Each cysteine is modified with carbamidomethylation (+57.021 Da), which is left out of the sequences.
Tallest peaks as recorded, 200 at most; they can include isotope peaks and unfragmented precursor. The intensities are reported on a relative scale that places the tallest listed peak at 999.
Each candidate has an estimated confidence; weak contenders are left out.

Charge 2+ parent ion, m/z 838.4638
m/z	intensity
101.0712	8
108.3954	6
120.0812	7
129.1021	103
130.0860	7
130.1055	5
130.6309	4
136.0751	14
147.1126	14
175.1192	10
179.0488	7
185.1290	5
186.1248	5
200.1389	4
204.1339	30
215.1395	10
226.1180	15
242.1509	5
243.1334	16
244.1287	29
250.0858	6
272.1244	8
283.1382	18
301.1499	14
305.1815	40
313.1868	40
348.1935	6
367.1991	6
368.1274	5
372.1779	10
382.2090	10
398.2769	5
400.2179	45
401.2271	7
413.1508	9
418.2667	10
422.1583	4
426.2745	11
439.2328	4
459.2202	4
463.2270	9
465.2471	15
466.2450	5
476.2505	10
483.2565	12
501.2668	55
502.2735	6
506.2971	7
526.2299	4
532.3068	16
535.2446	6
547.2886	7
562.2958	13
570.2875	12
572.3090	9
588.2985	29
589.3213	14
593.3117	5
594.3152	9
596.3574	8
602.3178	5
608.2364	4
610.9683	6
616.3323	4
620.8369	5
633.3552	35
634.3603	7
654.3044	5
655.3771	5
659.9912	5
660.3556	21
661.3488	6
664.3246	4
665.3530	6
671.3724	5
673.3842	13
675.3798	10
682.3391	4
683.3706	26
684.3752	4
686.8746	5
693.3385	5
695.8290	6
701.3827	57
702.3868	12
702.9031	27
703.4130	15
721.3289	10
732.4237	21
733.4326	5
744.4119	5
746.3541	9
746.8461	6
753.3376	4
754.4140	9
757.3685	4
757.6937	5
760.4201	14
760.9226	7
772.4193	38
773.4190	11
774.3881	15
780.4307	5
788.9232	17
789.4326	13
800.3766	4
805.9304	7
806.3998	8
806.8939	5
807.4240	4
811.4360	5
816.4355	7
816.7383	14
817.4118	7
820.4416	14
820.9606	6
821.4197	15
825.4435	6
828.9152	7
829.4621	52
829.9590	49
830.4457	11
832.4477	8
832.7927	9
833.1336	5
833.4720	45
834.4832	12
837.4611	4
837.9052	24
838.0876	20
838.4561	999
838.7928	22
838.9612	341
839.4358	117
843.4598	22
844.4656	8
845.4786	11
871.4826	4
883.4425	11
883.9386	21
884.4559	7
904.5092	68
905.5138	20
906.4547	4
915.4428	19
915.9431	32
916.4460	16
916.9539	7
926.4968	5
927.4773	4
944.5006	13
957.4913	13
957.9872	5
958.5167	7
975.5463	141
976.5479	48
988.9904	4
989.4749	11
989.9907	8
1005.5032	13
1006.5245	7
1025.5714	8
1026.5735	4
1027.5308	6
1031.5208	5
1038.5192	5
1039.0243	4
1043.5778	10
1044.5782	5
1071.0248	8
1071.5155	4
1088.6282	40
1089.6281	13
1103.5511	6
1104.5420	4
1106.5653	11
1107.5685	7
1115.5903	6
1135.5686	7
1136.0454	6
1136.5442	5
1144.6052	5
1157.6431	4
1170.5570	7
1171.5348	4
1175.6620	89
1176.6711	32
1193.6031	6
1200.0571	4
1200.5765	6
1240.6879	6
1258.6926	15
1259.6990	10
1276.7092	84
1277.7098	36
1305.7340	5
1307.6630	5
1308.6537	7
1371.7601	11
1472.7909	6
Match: VGDKTSIAATVTNLTGK, almost certain, 99%
Chemical formula: C71H126N20O26
Calculated mass: 1674.9152 Da
Precursor error: -1.3 ppm
Matched intensity: 38%
Backbone bonds with an ion: 16 of 16
Order taken from the database: none
Assigned peaks:
y10	975.5463
a2	129.1021
y12	1175.6620
y13	1276.7092
y9	904.5092
b7	701.3827
b5	501.2668
p-H2O^2	829.4621
p-H2O^2 isotope	829.9590
y10 isotope	976.5479
b4	400.2179
y8	833.4720
y11	1088.6282
y3	305.1815
b8	772.4193
y13 isotope	1277.7098
y6	633.3552
y12 isotope	1176.6711
y2	204.1339
a3	244.1287
b6	588.2985
y14^2	702.9031
b7-H2O	683.3706
b9	843.4598
y7	732.4237
y9 isotope	905.5138
y16^2	788.9232
y5	532.3068
y13-H2O	1258.6926
y15^2	760.4201
int GDK	301.1499
y1	147.1126
y11 isotope	1089.6281
b10	944.5006
a7	673.3842
b5-H2O	483.2565
b6-H2O	570.2875
b7 isotope	702.3868
b8 isotope	773.4190
b4-H2O	382.2090
y4	418.2667
int LT	215.1395
b11	1043.5778
y13-H2O isotope	1259.6990
b8-H2O	754.4140
b3	272.1244
b9 isotope	844.4656
y1-NH3	130.0860
y10-NH3	958.5167
y6 isotope	634.3603
y15^2 isotope	760.9226
b15	1472.7909
b5 isotope	502.2735
b9-H2O	825.4435
b11 isotope	1044.5782
y2-H2O	186.1248
b10-H2O	926.4968
y7 isotope	733.4326
int IA	185.1290
a2 isotope	130.1055
y6-NH3	616.3323
y12-H2O	1157.6431
b10-NH3	927.4773
b7-H2O isotope	684.3752

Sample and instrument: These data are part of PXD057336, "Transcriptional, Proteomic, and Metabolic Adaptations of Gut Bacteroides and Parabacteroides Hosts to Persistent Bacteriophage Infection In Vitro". Protein digestion was performed with trypsin. Acquisition details: instrument Orbitrap Exploris 480, fragmentation HCD.